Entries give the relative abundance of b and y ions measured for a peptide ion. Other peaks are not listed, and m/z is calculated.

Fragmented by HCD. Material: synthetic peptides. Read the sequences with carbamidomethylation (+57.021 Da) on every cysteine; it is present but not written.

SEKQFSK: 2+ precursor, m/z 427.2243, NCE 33
147.113/999 y1
637.367/440 y5
217.082/230 b2
234.145/230 y2
381.213/230 y3
509.272/210 y4
237.121/190 b4(2+)
473.235/180 b4
383.708/140 y6(2+)
319.187/120 y5(2+)

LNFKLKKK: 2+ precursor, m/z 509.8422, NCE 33
228.134/999 b2
791.550/929 y6
453.300/789 y7(2+)
147.113/739 y1
644.482/599 y5
516.387/549 y4
905.593/410 y7
275.208/380 y2
616.382/370 b5
396.279/310 y6(2+)
503.298/290 b4
403.303/270 y3
375.203/190 b3
872.572/180 b7
436.789/140 b7(2+)
744.477/100 b6

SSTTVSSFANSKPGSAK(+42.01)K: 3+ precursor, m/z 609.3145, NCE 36
629.362/999 y6
675.854/430 y13(2+)
175.071/170 b2
588.822/170 y11(2+)
725.388/170 y14(2+)
958.532/170 y9
1029.569/160 y10
632.338/150 y12(2+)
844.489/150 y8
317.218/120 y2
147.113/110 y1
757.457/110 y7
515.288/100 y10(2+)
479.769/70 y9(2+)
532.309/60 y5
775.912/60 y15(2+)
1263.669/60 y12
315.184/20 y6(2+)
1176.637/20 y11
1350.701/20 y13
159.113/10 y2(2+)